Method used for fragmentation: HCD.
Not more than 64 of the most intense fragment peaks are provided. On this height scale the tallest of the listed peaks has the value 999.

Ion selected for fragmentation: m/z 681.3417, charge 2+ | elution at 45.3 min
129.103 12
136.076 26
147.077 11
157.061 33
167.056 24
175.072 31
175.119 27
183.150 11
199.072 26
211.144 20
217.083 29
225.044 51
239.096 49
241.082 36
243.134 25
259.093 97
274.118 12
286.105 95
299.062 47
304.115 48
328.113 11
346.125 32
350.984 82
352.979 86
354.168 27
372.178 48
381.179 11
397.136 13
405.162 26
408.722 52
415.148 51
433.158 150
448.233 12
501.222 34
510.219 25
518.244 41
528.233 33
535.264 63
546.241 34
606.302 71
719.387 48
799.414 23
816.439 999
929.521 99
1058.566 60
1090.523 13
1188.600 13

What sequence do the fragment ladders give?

Taking the precursor at m/z 681.3417 with its charge of 2+, we get a neutral mass of 1360.669 Da.

The y series is read from the C-terminus and starts from water plus a proton (19.018):
y1 175.119: +156.101 = R
y3 448.233: +273.114 = a gap, perhaps C(+57.02) + L/I, or S + W
y4 535.264: +87.031 = S
y5 606.302: +71.038 = A
y6 719.387: +113.085 = L/I
y7 816.439: +97.052 = P
y8 929.521: +113.082 = L/I
y9 1058.566: +129.045 = E
What remains between the final y ion and the whole peptide (MH+)? 303.11 = a gap (residues unknown)

b series | from N-terminus | start H+ (1.007):
b2 175.072: +174.065 = possibly S + S
b3 304.115: +129.043 = E
b4 433.158: +129.043 = E
b5 546.241: +113.083 = L/I

The steps fix {174.065}EELPLAS{273.114}R, where a mass stands for residues that they leave open. L is written for L/I.

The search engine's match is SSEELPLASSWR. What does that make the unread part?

SS accounts for the 174.065 gap (calc. 174.064).
SW accounts for the 273.114 gap (calc. 273.111).
Calculated mass 1360.662 Da; observed 1360.669 Da.

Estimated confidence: 0.99
Annotated peaks: 175.119 is y1 +R | 448.233 is y3 +SW | 535.264 is y4 +S | 606.302 is y5 +A | 719.387 is y6 +L | 816.439 is y7 +P | 408.722 is y7^2 | 929.521 is y8 +L | 1058.566 is y9 +E | 175.072 is b2 +SS | 304.115 is b3 +E | 433.158 is b4 +E | 546.241 is b5 +L | 518.244 is y4-17 | 799.414 is y7-17 | 157.061 is b2-18 | 286.105 is b3-18 | 415.148 is b4-18 | 528.233 is b5-18 | 147.077 is a2 | 405.162 is a4 | 183.150 is internal-LP-28 | 199.072 is internal-SE-18 | 211.144 is internal-LP | 217.083 is internal-SE | 241.082 is internal-EE-18 | 243.134 is internal-EL | 259.093 is internal-EE | 274.118 is internal-SW | 328.113 is internal-SEE-18 | 346.125 is internal-SEE | 354.168 is internal-EEL-18 | 372.178 is internal-EEL